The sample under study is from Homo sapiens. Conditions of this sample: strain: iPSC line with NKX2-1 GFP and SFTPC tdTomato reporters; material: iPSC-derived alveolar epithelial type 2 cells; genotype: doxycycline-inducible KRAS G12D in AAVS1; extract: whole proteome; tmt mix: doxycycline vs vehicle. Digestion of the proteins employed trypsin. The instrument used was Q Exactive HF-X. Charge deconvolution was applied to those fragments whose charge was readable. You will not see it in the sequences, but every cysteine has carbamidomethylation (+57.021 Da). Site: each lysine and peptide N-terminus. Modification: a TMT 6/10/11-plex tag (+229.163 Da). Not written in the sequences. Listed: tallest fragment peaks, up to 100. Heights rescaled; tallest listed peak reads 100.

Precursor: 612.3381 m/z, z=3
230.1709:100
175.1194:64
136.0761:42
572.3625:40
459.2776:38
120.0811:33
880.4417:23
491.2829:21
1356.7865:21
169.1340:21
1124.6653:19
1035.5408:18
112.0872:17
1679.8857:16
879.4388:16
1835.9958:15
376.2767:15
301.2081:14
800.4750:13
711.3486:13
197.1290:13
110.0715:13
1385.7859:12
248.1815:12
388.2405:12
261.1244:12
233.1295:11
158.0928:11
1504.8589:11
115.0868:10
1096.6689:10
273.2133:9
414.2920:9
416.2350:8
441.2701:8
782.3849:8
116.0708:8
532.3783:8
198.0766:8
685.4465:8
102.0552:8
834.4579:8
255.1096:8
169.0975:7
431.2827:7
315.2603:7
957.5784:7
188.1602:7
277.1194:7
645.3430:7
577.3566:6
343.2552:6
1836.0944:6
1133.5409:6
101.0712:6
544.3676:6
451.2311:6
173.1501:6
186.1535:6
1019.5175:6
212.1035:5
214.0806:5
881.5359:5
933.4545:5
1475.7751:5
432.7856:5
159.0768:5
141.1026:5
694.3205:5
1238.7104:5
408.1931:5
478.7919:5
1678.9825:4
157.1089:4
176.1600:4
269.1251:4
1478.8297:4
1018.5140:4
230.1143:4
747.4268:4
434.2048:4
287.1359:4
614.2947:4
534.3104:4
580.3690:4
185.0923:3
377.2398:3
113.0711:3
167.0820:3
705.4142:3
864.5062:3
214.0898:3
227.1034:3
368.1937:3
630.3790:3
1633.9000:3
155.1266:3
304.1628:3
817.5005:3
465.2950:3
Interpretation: ASALIDRPAPYFER
Chance of being right: 0.99
Modified residues: only the fixed ones
Formula: C81[13C]4H132N21[15N]O23
Theoretical neutral mass: 1833.9940 Da
Backbone bonds with an ion: 13 of 13
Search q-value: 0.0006
Protein match: Band 4.1-like protein 3 (EPB41L3, Q9Y2J2)
Protein's organism: Homo sapiens
Residues the ladder does not order: none
Annotated peaks: {"102.06": "immonium E", "112.09": "immonium R-NH3", "120.08": "immonium F", "136.08": "immonium Y", "157.11": "y1-H2O", "158.09": "y1-NH3", "175.12": "y1", "230.17": "tag ion", "273.21": "a1", "287.14": "y2-NH3", "301.21": "b1", "304.16": "y2", "388.24": "b2", "408.19": "int PYF", "431.28": "a3", "434.20": "y3-NH3", "441.27": "b3-H2O", "451.23": "y3", "459.28": "b3", "478.79": "b7(2+)", "544.37": "a4", "572.36": "b4", "614.29": "y4", "685.45": "b5", "694.32": "y5-NH3", "711.35": "y5", "782.38": "y6", "800.48": "b6", "879.44": "y7", "1018.51": "y8-NH3", "1035.54": "y8", "1096.67": "a9", "1124.67": "b9", "1133.54": "y9-NH3"}